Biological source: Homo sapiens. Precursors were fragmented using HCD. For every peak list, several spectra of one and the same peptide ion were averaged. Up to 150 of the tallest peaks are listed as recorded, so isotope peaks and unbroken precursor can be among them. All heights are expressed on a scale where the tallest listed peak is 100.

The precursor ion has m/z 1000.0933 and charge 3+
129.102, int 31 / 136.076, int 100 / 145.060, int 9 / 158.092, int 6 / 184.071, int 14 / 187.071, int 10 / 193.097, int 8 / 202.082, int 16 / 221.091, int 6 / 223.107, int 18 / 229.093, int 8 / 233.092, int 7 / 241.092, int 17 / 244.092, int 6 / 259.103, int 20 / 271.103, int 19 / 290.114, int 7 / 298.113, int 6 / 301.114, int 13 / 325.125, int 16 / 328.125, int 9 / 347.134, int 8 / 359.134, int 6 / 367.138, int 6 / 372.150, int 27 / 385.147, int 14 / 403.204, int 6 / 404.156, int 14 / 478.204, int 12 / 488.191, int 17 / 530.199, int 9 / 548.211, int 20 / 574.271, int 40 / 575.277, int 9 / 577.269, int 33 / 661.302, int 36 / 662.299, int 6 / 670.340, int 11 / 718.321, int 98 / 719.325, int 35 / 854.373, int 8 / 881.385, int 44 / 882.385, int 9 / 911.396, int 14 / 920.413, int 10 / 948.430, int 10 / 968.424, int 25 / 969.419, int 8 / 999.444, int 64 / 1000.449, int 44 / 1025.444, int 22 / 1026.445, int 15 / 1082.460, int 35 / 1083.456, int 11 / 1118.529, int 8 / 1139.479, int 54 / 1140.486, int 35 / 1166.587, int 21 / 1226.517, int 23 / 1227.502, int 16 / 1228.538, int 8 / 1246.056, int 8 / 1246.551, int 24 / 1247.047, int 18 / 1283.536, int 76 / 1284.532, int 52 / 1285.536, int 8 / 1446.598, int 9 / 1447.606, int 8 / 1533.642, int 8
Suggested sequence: ISGGGSRGGGGGGYGSGGSSYGSGGGSYGSGGGGGGGR
Conf.: 90%
Modified residues: none
Elemental formula: C117H176N44O50
Calculated mass: 2997.2582 Da
Intensity explained: 62%
Bond coverage: 13 of 37
From protein: Keratin, type II cytoskeletal 1 (KRT1, P04264)
Location: 512-549
Residues the ladder does not order: I1-S19, G34-R38
Peak annotations:
| m/z | ion |
|---|---|
| 136.08 | Y immonium |
| 718.32 | y10 |
| 1283.54 | y17 |
| 1139.48 | y15 |
| 1284.53 | y17 M+1 |
| 881.39 | y11 |
| 574.27 | y8 |
| 661.30 | y9 |
| 719.33 | y10 M+1 |
| 1140.49 | y15 M+1 |
| 1082.46 | y14 |
| 968.42 | y12 |
| 1246.55 | b16-H2O |
| 1226.52 | y16 |
| 1025.44 | y13 |
| 259.10 | internal-SGGG |
| 202.08 | internal-SGG |
| 1227.50 | y16 M+1 |
| 1026.45 | y13 M+1 |
| 184.07 | internal-SGG-H2O |
| 1083.46 | y14 M+1 |
| 145.06 | internal-SG |
| 1446.60 | y18 |
| 882.39 | y11 M+1 |
| 575.28 | y8 M+1 |
| 969.42 | y12 M+1 |
| 193.10 | internal-GY-CO |
| 229.09 | internal-GGGG |
| 1533.64 | y19 |
| 1447.61 | y18 M+1 |
| 1285.54 | y17 M+2 |
| 403.20 | y5 |
| 221.09 | internal-GY |
| 158.09 | y1-NH3 |
| 662.30 | y9 M+1 |